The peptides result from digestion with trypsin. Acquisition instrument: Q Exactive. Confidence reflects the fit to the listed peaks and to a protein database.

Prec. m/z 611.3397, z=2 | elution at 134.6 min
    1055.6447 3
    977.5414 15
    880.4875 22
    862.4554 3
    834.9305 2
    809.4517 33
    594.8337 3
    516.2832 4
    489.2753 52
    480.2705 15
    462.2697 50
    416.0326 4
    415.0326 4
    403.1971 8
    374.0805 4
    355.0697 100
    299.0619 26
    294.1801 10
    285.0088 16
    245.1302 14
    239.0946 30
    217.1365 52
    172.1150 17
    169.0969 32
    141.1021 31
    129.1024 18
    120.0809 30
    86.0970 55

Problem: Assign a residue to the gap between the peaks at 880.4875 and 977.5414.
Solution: For a gap of 97.0539, the match is proline (P), with residue mass 97.0528.

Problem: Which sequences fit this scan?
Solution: MLPASFIPAFK, probability 0.99

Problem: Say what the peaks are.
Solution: 294.1801 y2 +FK | 462.2697 y4 +PA | 809.4517 y7 +SFI | 880.4875 y8 +A | 977.5414 y9 +P | 489.2753 y9(2+) | 245.1302 b2 +ML | 129.1024 y1-H2O | 480.2705 y9-H2O(2+) | 217.1365 a2 | 141.1021 PA-CO internal | 169.0969 PA internal | 403.1971 PASF internal | 516.2832 PASFI internal | 86.0970 imm. L/I | 120.0809 imm. F

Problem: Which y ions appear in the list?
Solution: y2, y4, y7, y8 and y9.

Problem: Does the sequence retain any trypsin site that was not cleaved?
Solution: Count: 0.

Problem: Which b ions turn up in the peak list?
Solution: b2.